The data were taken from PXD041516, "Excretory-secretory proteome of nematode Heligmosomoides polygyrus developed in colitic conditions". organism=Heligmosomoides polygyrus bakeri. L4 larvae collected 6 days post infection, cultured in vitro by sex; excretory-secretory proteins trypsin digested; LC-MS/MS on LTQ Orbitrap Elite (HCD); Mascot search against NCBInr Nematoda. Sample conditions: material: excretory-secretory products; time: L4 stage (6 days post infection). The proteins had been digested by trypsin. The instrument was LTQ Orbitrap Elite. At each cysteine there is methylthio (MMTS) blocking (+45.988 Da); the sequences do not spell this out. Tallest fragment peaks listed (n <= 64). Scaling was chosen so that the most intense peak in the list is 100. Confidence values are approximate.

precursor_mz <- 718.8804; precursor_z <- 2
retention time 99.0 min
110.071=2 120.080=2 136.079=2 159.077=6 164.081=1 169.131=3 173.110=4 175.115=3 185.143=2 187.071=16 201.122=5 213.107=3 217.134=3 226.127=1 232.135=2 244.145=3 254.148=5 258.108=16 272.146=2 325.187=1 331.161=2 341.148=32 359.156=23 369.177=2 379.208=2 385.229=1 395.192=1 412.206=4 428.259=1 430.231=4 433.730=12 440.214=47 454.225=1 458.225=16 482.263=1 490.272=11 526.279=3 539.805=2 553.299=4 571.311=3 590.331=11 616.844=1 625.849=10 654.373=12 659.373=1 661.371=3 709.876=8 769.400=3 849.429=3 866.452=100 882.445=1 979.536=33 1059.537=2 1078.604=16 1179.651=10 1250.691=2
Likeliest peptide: DAATVIPDKFFGR - high
Mods: none
Chemical formula: C66H101N17O19
Calculated mass: 1435.7460 Da
Error: +0.2 ppm
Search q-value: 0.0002
Source protein: FABP domain-containing protein (HPBE_LOCUS7581, A0A183FKC6)
Location: 24-36
Neutral mass: 1435.746 Da
Peptide ends: one end was not made by the enzyme
Stretches of unproven order: F11-R13
Fragment assignments: imm F 120.080, a(2) 159.077, b(2) 187.071, internal-TV 201.122, b(3) 258.108, a(4) 331.161, b(4)-18 341.148, b(4) 359.156, y(3) 379.208, a(5) 430.231, y(7)^2+ 433.730, b(5)-18 440.214, b(5) 458.225, y(8)^2+ 490.272, y(4) 526.279, y(9)^2+ 539.805, b(6)-18 553.299, b(6) 571.311, y(10)^2+ 590.331, y(11)-18^2+ 616.844, y(11)^2+ 625.849, y(5) 654.373, y(12)^2+ 661.371, parent-18^2+ 709.876, y(6) 769.400, y(7)-17 849.429, y(7) 866.452, y(8) 979.536, y(9) 1078.604, y(10) 1179.651, y(11) 1250.691